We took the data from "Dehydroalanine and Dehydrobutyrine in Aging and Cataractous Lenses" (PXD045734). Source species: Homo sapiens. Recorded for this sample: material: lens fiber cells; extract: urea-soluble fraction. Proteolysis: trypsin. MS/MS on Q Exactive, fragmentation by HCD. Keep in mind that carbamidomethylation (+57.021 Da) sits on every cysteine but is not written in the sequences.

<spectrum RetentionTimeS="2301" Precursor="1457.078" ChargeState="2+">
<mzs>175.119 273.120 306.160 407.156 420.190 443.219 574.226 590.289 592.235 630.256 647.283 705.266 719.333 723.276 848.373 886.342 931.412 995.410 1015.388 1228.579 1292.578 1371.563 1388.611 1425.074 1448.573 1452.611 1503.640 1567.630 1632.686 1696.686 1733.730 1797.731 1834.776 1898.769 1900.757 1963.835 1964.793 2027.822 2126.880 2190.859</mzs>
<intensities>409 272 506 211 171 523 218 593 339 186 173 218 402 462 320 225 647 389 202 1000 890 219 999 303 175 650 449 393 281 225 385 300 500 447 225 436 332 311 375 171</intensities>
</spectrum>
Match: GDFSGQMYETTEDCPSIM[Oxidation]EQ[Deamidated]FHMR [0.99]
PTMs: oxidation on M18 and deamidation on Q20
Calculated monoisotopic mass: 2912.1398 Da
Bonds covered: 17 of 23
Organism: Homo sapiens
Measured neutral mass: 2912.141 Da
Order taken from the database: G1-S4, G5-Q6, P15-I17
Fragment assignments:
175.119 y1
273.120 internal-SGQ
306.160 y2
407.156 b4
420.190 internal-FSGQ
443.219 y3
574.226 b6-H2O
590.289 y4
592.235 b6
705.266 b7-H2O
719.333 y5
723.276 b7
848.373 y6
886.342 b8
931.412 y7-CH4SO
995.410 y7
1015.388 b9
1228.579 y10-CH4SO
1292.578 y10
1388.611 y11-CH4SO
1425.074 p-CH4SO++
1448.573 p-NH3++
1452.611 y11
1503.640 y12-CH4SO
1567.630 y12
1632.686 y13-CH4SO
1696.686 y13
1733.730 y14-CH4SO
1797.731 y14
1834.776 y15-CH4SO
1898.769 y15
1900.757 b17-H2O
2027.822 y16
2126.880 y17-CH4SO
2190.859 y17